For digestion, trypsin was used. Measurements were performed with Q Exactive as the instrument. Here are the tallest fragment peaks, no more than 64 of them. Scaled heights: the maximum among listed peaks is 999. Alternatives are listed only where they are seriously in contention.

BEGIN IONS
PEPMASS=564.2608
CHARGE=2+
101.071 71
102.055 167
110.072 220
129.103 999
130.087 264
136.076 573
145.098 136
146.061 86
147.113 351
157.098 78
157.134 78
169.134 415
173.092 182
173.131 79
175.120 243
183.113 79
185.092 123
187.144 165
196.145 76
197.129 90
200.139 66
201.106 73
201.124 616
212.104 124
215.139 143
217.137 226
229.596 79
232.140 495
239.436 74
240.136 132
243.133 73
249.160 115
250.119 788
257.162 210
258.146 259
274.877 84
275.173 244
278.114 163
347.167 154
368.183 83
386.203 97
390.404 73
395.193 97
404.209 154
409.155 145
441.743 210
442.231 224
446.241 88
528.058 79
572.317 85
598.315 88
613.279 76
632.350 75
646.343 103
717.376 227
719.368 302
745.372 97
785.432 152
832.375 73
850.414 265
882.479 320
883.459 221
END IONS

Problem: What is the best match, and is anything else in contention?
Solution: NYMSSVVN[Deamidated]GR
Estimated probability: 99%
Lower-ranked matches: none

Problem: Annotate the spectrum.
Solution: imm. Y = 136.076, y1 = 175.120, y2 = 232.140, a2 = 250.119, b2 = 278.114, y3 = 347.167, b3 = 409.155, y4 = 446.241, y7 = 719.368, y8 = 850.414

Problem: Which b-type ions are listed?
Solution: b2 and b3.

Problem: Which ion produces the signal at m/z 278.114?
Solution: m/z 278.114, ion b2, the first 2 residues (NY), charge 1+.